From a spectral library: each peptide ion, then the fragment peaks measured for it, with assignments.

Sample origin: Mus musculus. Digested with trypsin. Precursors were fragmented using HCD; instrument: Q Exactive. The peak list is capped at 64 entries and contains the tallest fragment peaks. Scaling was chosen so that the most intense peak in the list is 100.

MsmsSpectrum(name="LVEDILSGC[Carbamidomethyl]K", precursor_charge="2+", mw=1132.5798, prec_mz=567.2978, msms={101.071: 34, 102.055: (14, "immonium E"), 110.071: 19, 115.087: 14, 120.081: 87, 127.086: 8, 129.102: (95, "y1-H2O+"), 130.086: (21, "y1-NH3+"), 133.060: 17, 136.076: 33, 141.102: 18, 143.118: 23, 147.113: (32, "y1+"), 155.081: 15, 158.092: 16, 159.091: 16, 169.096: 16, 173.128: 27, 175.119: 41, 177.102: 15, 183.149: 14, 185.165: (100, "a2+"), 186.124: 35, 187.143: 23, 197.128: 15, 199.180: 51, 201.123: 27, 203.102: 14, 213.159: (38, "b2+"), 214.118: 16, 215.139: 23, 216.098: 8, 227.175: 19, 232.139: 16, 243.143: 18, 279.132: 24, 283.140: 17, 288.202: 62, 295.114: 23, 307.142: (9, "y2+"), 321.159: 25, 333.188: 23, 343.143: 22, 364.164: (14, "y3+"), 451.194: (28, "y4+"), 462.229: 33, 489.249: 68, 492.766: 19, 505.233: 9, 564.277: (23, "y5+"), 575.312: 16, 588.307: 13, 676.360: 50, 775.427: 13, 792.387: (23, "y7+"), 806.422: 13, 863.438: 33, 886.480: 13, 887.472: 38, 888.458: 17, 903.420: (15, "y8-H2O+"), 908.436: 23, 921.431: (60, "y8+"), 984.520: 9})
How sure: 99%

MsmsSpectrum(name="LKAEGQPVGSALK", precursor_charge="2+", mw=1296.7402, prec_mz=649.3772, msms={101.071: (14, "immonium Q"), 102.055: (3, "immonium E"), 110.071: 2, 120.081: 7, 129.093: 3, 129.102: (100, "y1-H2O+"), 130.086: (9, "y1-NH3+"), 136.075: 34, 140.070: 6, 141.102: 7, 143.117: 3, 147.112: (18, "y1+"), 175.119: 9, 183.112: 9, 184.108: 3, 185.092: 2, 186.087: 3, 186.123: 2, 195.077: 2, 201.123: 8, 202.118: 3, 212.103: 8, 223.107: 3, 228.134: 7, 230.113: 2, 235.144: 3, 242.186: (12, "b2+"), 252.137: 2, 260.197: (8, "y2+"), 274.156: 2, 313.222: (7, "b3+"), 322.183: 2, 326.145: 2, 331.233: (2, "y3+"), 357.174: 3, 358.196: 7, 423.237: 3, 475.289: (11, "y5+"), 525.231: 6, 525.302: (3, "int. PVGSAL"), 525.739: 2, 585.331: 14, 586.341: 16, 592.835: (8, "y12++"), 624.410: 8, 627.344: (2, "b6+"), 639.319: 10, 671.407: (34, "y7+"), 692.290: 2, 768.348: 3, 803.376: 8, 815.417: 2, 856.485: (14, "y9+"), 903.455: 4, 939.413: 10, 985.529: (15, "y10+"), 986.515: 2, 1018.410: 3, 1038.537: 2, 1039.543: (3, "y11-NH3+"), 1056.566: (41, "y11+"), 1066.498: 6, 1067.481: 3, 1068.502: 2})
How sure: 99%

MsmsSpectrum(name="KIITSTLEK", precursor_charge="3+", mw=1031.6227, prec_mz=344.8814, msms={101.071: 9, 102.055: (21, "immonium E"), 113.071: 8, 116.071: 9, 120.081: 26, 125.071: 8, 129.066: 33, 129.102: (92, "y1-H2O+"), 130.086: (61, "y1-NH3+"), 131.081: 14, 141.066: 9, 143.081: 10, 143.118: 9, 147.113: (90, "y1+"), 157.133: 6, 158.091: 10, 159.076: 18, 167.118: 8, 169.133: (8, "b3-H2O++"), 171.076: 12, 173.128: 9, 175.119: 72, 185.165: 8, 187.071: 26, 187.144: 17, 188.102: 11, 197.128: 100, 197.165: 19, 199.180: 13, 213.160: 6, 215.139: 39, 216.098: 6, 225.123: 18, 225.159: (11, "b2-NH3+"), 227.176: 11, 238.154: 6, 240.132: 11, 242.186: (12, "b2+"), 243.134: 8, 246.181: 26, 251.081: 9, 251.103: 8, 258.144: (29, "y2-H2O+"), 260.197: 46, 272.172: 28, 276.155: (17, "y2+"), 284.161: 8, 288.203: 19, 290.145: 8, 312.706: 7, 343.208: 8, 355.269: (13, "b3+"), 359.265: 27, 389.240: (20, "y3+"), 401.286: 29, 403.231: 13, 438.309: (10, "b4-H2O+"), 446.261: 60, 454.302: 6, 472.350: 13, 490.287: (8, "y4+"), 524.268: 10, 530.329: 29, 617.361: 22})
How sure: 99%

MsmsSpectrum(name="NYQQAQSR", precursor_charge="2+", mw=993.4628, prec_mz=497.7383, msms={101.071: (57, "immonium Q"), 102.056: 6, 110.071: 24, 112.088: (17, "immonium R-NH3"), 113.071: 27, 127.087: 11, 129.066: 7, 129.103: 83, 130.087: 36, 131.081: 17, 133.061: 6, 136.076: (100, "immonium Y"), 138.055: 29, 141.066: 9, 141.102: 25, 143.118: 43, 146.060: 21, 147.112: 55, 155.082: 11, 158.092: (11, "y1-NH3+"), 159.076: 7, 167.093: 28, 169.096: 9, 171.113: 7, 173.093: 8, 175.119: (80, "y1+"), 181.096: 7, 183.076: 8, 191.082: 9, 212.103: 6, 222.127: 6, 224.104: 6, 226.154: 8, 233.092: 31, 234.145: 21, 240.097: 8, 244.165: 8, 248.161: 18, 250.119: (84, "a2+"), 257.125: 10, 262.150: (20, "y2+"), 278.114: (18, "b2+"), 323.172: 10, 324.138: 11, 338.184: 34, 350.180: (18, "y6-H2O++"), 390.211: (23, "y3+"), 398.240: 11, 406.172: (10, "b3+"), 418.267: 73, 452.725: 46, 461.245: (47, "y4+"), 477.246: 33, 485.272: 22, 571.288: (7, "y5-H2O+"), 572.274: (9, "y5-NH3+"), 576.310: 18, 589.306: (76, "y5+"), 699.351: (9, "y6-H2O+"), 700.335: (34, "y6-NH3+"), 717.364: (93, "y6+"), 793.362: 8, 873.386: 8, 890.409: 56})
How sure: 99%